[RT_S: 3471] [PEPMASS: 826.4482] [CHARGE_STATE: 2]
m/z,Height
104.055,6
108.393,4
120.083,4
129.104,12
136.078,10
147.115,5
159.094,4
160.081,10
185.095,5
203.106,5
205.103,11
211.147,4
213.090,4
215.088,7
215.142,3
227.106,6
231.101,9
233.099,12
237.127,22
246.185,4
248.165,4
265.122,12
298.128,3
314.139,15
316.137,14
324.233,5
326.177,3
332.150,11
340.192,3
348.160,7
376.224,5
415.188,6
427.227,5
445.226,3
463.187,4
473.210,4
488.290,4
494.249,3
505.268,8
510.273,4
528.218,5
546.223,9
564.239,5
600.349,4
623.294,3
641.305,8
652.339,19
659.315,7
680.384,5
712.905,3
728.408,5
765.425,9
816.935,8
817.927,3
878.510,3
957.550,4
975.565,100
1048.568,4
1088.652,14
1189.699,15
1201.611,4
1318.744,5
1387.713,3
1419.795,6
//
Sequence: MTTETLPLIFEQTK
How sure: high, 99%
PTMs: none | Chemical formula: C74H122N16O24S | Theoretical neutral mass: 1650.8539 Da | Cleavages seen: 12 of 13 | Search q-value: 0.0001 | From protein: Probable glycine dehydrogenase (decarboxylating) subunit 2 (gcvPB, A0A2X0QD22) | Observed mass: 1650.882 Da | Residues whose order the peaks leave open: M1-T2
Annotated peaks:
| m/z | ion |
|---|---|
| 975.565 | y8 |
| 652.339 | y5 |
| 314.139 | int. TTE-18 |
| 1189.699 | y10 |
| 1088.652 | y9 |
| 316.137 | b3-18 |
| 233.099 | b2 |
| 129.104 | y1-18 |
| 205.103 | a2 |
| 332.150 | int. TTE |
| 231.101 | int. TE |
| 765.425 | y6 |
| 505.268 | y4 |
| 215.088 | b2-18 |
| 659.315 | b6-18 |
| 104.055 | imm. M |
| 1419.795 | y12 |
| 185.095 | int. TT-18 |
| 376.224 | y3 |
| 1318.744 | y11 |
| 203.106 | int. TT |
| 147.115 | y1 |
| 728.408 | int. PLIFEQ |
| 564.239 | b5 |
| 324.233 | int. LPL |
| 488.290 | y8^2+ |
| 957.550 | y8-18 |
| 248.165 | y2 |
| 211.147 | int. LP |
| 120.083 | imm. F |
| 213.090 | int. TE-18 |
| 600.349 | int. PLIFE |
| 463.187 | b4 |
| 817.927 | parent-17^2+ |
| 878.510 | y7 |
| 1387.713 | b12-17 |
| 215.142 | int. TL |

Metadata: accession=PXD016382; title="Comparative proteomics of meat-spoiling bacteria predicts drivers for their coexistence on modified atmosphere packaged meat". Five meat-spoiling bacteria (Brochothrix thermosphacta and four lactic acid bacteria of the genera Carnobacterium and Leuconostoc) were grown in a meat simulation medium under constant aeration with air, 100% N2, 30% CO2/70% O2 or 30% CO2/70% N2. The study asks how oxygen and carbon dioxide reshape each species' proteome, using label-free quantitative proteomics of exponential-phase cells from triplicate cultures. Peptides were generated by digestion with trypsin. Fragmentation by HCD; spectra measured on Q Exactive HF-X.